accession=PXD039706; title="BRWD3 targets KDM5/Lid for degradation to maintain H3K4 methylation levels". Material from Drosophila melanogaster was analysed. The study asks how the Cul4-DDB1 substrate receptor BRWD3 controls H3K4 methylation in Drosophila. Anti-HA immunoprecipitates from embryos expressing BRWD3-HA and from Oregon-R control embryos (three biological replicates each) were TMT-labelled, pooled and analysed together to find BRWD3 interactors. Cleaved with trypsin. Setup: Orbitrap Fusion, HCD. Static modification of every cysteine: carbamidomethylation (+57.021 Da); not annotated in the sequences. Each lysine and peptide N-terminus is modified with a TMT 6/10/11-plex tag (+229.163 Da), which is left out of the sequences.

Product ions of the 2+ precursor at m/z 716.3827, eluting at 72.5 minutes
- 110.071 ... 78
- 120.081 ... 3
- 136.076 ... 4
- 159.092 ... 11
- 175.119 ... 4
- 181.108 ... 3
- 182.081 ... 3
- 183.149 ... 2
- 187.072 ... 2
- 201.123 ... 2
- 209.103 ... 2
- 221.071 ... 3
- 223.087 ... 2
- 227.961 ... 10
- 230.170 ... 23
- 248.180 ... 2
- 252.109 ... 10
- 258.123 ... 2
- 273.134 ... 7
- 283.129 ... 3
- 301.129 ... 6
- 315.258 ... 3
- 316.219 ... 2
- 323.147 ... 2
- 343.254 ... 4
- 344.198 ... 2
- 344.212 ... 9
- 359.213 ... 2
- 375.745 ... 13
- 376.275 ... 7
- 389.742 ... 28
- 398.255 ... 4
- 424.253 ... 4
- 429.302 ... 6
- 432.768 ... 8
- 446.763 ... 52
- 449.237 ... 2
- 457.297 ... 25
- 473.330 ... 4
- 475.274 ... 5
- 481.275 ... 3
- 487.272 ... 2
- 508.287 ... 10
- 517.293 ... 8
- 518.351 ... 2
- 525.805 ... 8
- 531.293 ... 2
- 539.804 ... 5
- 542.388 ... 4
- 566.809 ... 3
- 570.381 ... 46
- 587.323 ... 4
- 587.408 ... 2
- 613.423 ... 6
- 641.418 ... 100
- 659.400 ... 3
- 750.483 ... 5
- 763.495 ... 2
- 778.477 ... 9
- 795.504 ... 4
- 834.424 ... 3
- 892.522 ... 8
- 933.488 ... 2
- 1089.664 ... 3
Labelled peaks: 182.08: y1 +Y | 283.13: y2 +T | 344.21: b1 +N | 457.30: b2 +L | 570.38: b3 +L | 641.42: b4 +A | 778.48: b5 +H | 389.74: b5++ | 892.52: b6 +N | 446.76: b6++ | 539.80: b7++ +W | 531.29: b7-NH3++ | 566.81: b8-NH3++ | 316.22: a1 | 429.30: a2 | 542.39: a3 | 613.42: a4 | 750.48: a5 | 181.11: internal AH-CO | 209.10: internal AH | 252.11: internal HN | 258.12: internal WA | 273.13: internal NW-CO | 301.13: internal NW | 323.15: internal AHN | 110.07: Imm-H | 136.08: Imm-Y | 159.09: Imm-W | 230.17: whole tag
Top hit: NLLAHNWATY
Est. probability: 99%
Modified residues: only the fixed ones | Formula: C64[13C]4H99N16[15N]O17 | Calculated monoisotopic mass: 1430.7509 Da | Mass error: -0.1 ppm | Share of listed intensity explained: 76% | Backbone bonds with an ion: 9 of 9 | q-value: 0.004 | Measured neutral mass: 1430.751 Da | Specificity: one end was not made by the enzyme